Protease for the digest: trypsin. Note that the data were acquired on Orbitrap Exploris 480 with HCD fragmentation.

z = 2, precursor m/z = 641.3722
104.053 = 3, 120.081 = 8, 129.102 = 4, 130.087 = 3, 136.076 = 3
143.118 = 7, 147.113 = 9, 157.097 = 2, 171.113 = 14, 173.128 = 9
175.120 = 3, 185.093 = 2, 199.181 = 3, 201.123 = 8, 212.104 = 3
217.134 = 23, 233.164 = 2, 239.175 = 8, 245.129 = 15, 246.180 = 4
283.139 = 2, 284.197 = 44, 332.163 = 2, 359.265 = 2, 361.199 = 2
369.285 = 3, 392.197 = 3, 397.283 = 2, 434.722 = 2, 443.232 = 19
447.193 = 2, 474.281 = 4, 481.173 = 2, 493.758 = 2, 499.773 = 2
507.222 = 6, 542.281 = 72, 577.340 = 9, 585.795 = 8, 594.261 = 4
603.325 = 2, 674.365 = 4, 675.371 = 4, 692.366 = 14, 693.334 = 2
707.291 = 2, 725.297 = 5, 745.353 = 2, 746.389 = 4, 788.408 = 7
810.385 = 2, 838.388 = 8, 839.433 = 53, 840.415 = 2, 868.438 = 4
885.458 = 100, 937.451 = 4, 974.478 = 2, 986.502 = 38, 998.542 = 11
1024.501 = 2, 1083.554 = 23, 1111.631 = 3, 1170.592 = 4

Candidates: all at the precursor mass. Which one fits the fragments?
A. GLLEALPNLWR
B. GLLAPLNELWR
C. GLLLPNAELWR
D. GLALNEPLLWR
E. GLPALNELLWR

Select C (GLLLPNAELWR). Matched b and y ion counts: 8 for A, 9 for B, 14 for C, 5 for D and 5 for E.

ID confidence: 99%
What each peak is: y1 175.120, y2 361.199, y3 474.281, y4 603.325, y5 674.365, y6 788.408, y7 885.458, y7 2+ 443.232, y8 998.542, y8 2+ 499.773, y9 1111.631, b2 171.113, b3 284.197, b4 397.283, y7-NH3 868.438, y7-NH3 2+ 434.722, a2 143.118, a4 369.285, PNA internal 283.139
Apparently also in the isolation window: ISPFFDSMLVK (2+), giving y1 147.113, b2 201.123, y2 246.180, y3 359.265, y5 577.340, y6 692.366, y7 839.433, y8 986.502, y9 1083.554, y10 1170.592